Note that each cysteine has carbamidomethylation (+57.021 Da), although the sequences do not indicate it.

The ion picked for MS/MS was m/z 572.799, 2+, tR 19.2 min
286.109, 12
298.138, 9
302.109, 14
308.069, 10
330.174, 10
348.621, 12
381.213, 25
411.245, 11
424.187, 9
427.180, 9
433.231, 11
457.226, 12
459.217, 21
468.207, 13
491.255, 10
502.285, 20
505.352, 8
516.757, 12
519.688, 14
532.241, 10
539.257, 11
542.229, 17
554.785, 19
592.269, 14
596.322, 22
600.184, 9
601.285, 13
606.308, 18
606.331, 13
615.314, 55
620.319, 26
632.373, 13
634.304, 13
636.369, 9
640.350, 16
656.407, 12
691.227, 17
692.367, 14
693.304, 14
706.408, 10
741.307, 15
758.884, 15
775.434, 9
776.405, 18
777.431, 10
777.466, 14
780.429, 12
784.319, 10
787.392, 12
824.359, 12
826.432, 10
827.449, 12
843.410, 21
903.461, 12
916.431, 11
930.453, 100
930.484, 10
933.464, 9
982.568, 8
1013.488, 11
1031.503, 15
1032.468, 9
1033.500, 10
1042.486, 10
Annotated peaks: 381.213 -> y3+, 615.314 -> y5+, 930.453 -> y8+, 1013.488 -> y9-H2O+, 1031.503 -> y9+
Putative peptide: LTSDIFSFSK
Reliability: high, 99%
Modifications: none
Matched intensity: 22%
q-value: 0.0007
Organism: Saccharomyces cerevisiae
Measured neutral mass: 1143.583 Da

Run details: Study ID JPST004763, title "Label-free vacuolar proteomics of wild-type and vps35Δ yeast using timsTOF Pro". Sample origin: Saccharomyces cerevisiae. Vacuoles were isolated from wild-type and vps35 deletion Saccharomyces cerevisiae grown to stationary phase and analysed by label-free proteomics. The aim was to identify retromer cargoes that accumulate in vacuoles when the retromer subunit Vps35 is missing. Proteins were digested with trypsin. Mass spectrometer: timsTOF Pro.